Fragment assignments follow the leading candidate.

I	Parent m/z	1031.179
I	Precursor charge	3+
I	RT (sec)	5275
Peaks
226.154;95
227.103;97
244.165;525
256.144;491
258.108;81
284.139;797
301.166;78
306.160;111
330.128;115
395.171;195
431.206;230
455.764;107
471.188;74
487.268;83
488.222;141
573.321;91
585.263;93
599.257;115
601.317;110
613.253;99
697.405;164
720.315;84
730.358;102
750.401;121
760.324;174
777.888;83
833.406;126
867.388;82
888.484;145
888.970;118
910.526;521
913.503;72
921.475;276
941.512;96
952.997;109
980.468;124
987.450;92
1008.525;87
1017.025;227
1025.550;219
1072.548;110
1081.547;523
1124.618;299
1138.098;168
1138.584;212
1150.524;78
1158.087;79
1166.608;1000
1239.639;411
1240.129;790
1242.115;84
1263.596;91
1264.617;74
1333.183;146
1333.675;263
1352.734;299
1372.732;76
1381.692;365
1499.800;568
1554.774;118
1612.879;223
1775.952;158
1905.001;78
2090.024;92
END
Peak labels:
* 244.165 = y2
* 487.268 = y4
* 697.405 = y6
* 910.526 = y8
* 455.764 = y8++
* 1025.550 = y9
* 1124.618 = y10
* 1239.639 = y11
* 1352.734 = y12
* 1499.800 = y13
* 750.401 = y13++
* 1612.879 = y14
* 1775.952 = y15
* 888.484 = y15++
* 1905.001 = y16
* 952.997 = y16++
* 1017.025 = y17++
* 1081.547 = y18++
* 1138.098 = y19++
* 1166.608 = y20++
* 1240.129 = y21++
* 1333.183 = y22++
* 1381.692 = y23++
* 921.475 = y23+++
* 330.128 = b3
* 613.253 = b5
* 760.324 = b6
* 226.154 = y2-H2O
* 1008.525 = y9-NH3
* 1072.548 = y18-H2O++
* 1158.087 = y20-NH3++
* 585.263 = a5
* 227.103 = internal EP
* 256.144 = internal PW-CO
* 258.108 = internal EQ
* 284.139 = internal PW
* 431.206 = internal PWF
* 730.358 = internal PWFGIE
* 1333.675 = y22++ 13C
Best candidate: AEEPWFGIEQEYIFLDVDGRPLGWPK, probability 0.99
Elemental formula: C147H207N33O41 | Explained intensity: 80% | Cleavages seen: 19 of 25 | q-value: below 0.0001 | Taxon: Nasonia vitripennis | Precursor neutral mass: 3090.515 Da

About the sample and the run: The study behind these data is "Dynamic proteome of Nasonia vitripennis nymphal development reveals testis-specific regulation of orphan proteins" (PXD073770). Taxonomy: Nasonia vitripennis. Enzyme used for proteolysis: trypsin. Analysis was carried out on Q Exactive HF.